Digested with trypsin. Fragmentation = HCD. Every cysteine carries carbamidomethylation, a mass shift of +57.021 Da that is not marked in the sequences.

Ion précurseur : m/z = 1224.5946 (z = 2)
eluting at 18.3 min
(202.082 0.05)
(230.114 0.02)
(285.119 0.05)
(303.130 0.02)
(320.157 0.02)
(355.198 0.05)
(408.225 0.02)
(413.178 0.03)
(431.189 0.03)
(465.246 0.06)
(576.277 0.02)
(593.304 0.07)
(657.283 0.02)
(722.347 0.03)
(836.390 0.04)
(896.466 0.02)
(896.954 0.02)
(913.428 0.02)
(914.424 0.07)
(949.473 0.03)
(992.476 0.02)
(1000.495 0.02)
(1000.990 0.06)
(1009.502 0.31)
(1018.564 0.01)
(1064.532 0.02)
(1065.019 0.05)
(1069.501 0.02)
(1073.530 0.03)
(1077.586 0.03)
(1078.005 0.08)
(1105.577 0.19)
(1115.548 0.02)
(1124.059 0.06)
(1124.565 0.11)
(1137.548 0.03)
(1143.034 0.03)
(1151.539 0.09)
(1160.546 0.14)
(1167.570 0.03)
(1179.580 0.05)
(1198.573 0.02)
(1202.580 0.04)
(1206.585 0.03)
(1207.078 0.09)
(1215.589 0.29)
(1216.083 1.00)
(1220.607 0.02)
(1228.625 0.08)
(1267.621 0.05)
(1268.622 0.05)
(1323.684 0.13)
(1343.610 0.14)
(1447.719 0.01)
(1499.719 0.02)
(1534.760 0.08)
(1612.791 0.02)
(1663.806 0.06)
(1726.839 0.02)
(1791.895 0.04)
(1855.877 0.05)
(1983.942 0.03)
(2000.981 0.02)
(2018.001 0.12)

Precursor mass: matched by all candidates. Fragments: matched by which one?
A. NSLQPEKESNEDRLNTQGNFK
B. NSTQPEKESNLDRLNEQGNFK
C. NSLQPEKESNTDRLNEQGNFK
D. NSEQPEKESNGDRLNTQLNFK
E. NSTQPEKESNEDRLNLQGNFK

B, sequence NSTQPEKESNLDRLNEQGNFK. Matched b and y ion counts: 12 for A, 31 for B, 20 for C, 6 for D and 23 for E.

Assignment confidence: 0.99
Peaks accounted for: [(202.082, "b2"), (230.114, "int. TQ"), (285.119, "b3-H2O"), (303.130, "b3"), (355.198, "int. PEK"), (408.225, "y3"), (413.178, "b4-H2O"), (431.189, "b4"), (465.246, "y4"), (576.277, "y5-NH3"), (593.304, "y5"), (657.283, "b6"), (722.347, "y6"), (836.390, "y7"), (914.424, "b8"), (949.473, "y8"), (992.476, "b17^2"), (1000.495, "y17-H2O^2"), (1000.990, "y17-NH3^2"), (1009.502, "y17^2"), (1064.532, "y18-H2O^2"), (1065.019, "y18-NH3^2"), (1069.501, "b19-NH3^2"), (1073.530, "y18^2"), (1078.005, "b19^2"), (1105.577, "y9"), (1115.548, "y19-NH3^2"), (1124.059, "y19^2"), (1124.565, "y19^2 13C"), (1143.034, "b20-NH3^2"), (1151.539, "b20^2"), (1167.570, "y20^2"), (1215.589, "p-H2O^2"), (1216.083, "p-NH3^2"), (1220.607, "y10"), (1343.610, "b12"), (1447.719, "y12"), (1499.719, "b13"), (1534.760, "y13"), (1612.791, "b14"), (1663.806, "y14"), (1726.839, "b15"), (1791.895, "y15"), (1855.877, "b16"), (1983.942, "b17"), (2000.981, "y17-NH3"), (2018.001, "y17")]